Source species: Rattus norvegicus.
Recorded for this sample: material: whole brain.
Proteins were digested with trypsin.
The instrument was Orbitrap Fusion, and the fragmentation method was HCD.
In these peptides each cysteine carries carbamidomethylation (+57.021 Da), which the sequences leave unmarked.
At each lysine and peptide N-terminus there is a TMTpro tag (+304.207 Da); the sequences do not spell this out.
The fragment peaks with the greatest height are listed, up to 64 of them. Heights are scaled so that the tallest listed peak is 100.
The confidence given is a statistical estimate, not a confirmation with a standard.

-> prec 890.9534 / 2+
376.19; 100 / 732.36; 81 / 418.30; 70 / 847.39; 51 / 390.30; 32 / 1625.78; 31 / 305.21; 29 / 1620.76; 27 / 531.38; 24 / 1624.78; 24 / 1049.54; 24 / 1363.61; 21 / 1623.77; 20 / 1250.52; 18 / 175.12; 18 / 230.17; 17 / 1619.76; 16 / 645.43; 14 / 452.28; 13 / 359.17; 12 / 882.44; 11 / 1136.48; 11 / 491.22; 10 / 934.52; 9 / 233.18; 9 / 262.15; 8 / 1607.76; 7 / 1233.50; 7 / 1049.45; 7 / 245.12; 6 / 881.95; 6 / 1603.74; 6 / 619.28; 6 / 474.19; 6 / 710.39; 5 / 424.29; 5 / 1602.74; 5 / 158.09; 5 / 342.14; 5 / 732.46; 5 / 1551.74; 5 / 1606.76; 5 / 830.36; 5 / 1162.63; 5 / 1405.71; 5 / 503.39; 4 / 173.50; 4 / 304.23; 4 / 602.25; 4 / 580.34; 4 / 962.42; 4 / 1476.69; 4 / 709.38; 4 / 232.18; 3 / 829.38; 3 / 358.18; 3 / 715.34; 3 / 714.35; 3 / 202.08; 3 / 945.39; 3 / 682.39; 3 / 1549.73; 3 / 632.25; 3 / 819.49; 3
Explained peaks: 175.12 is y1 +R | 262.15 is y2 +S | 376.19 is y3 +N | 491.22 is y4 +D | 619.28 is y5 +Q | 732.36 is y6 +L | 847.39 is y7 +D | 962.42 is y8 +D | 1049.45 is y9 +S | 1136.48 is y10 +S | 1250.52 is y11 +N | 1363.61 is y12 +I | 418.30 is b1 +L | 531.38 is b2 +I | 645.43 is b3 +N | 732.46 is b4 +S | 819.49 is b5 +S | 934.52 is b6 +D | 1049.54 is b7 +D | 1162.63 is b8 +L | 1405.71 is b10 +QD | 158.09 is y1-NH3 | 245.12 is y2-NH3 | 358.18 is y3-H2O | 359.17 is y3-NH3 | 474.19 is y4-NH3 | 602.25 is y5-NH3 | 714.35 is y6-H2O | 715.34 is y6-NH3 | 829.38 is y7-H2O | 830.36 is y7-NH3 | 945.39 is y8-NH3 | 1233.50 is y11-NH3 | 390.30 is a1 | 503.39 is a2 | 881.95 is parent-H2O 2+ | 882.44 is parent-NH3 2+ | 202.08 is NS internal | 305.21 is whole tag
Call: LINSSDDLQDNSR (prob. 99%)
Formula: C66[13C]7H122N20[15N]2O29
Share of listed intensity explained: 73%
Bond coverage: 12 of 12
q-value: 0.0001
Observed mass: 1779.892 Da
Order taken from the database: none